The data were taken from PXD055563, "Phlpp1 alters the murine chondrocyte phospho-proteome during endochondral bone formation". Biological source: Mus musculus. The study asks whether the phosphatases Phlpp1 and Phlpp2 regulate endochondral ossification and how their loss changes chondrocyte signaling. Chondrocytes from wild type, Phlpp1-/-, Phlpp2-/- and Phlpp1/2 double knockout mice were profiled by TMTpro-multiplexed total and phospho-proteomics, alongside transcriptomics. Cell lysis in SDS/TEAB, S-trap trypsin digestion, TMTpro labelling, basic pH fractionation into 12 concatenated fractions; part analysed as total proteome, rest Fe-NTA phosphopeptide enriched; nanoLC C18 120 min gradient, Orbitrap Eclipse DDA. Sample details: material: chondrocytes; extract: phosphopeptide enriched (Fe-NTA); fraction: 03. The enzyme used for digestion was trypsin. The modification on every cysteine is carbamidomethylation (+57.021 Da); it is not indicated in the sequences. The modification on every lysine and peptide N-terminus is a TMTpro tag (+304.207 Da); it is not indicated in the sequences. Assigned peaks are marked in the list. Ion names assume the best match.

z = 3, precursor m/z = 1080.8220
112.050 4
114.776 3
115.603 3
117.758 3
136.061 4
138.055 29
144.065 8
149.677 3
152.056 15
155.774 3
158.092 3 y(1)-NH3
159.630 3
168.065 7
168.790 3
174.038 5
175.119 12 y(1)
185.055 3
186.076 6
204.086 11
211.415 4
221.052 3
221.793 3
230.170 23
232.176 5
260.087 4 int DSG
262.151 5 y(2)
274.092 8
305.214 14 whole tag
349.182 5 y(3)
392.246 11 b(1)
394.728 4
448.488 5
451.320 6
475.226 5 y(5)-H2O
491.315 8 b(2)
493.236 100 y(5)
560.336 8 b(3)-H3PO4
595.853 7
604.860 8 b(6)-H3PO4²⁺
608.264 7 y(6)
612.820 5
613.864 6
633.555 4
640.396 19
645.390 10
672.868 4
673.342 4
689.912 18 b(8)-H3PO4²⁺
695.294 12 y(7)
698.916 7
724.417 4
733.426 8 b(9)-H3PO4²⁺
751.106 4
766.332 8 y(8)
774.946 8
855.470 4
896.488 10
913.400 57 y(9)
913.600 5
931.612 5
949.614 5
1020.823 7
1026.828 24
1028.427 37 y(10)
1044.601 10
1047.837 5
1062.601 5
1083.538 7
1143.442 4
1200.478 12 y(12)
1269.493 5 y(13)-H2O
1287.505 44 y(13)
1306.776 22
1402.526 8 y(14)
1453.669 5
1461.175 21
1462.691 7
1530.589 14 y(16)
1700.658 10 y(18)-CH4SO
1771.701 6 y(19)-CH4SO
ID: SVS(ph)KESVASM(ox)GADSGDDFASDGSSSR (weak, 60%) / SVSKES(ph)VASM(ox)GADSGDDFASDGSSSR (very weak, 30%) / SVSKESVAS(ph)M(ox)GADSGDDFASDGSSSR (very weak, 10%)
The peaks do not settle the modification site.
Organism: Mus musculus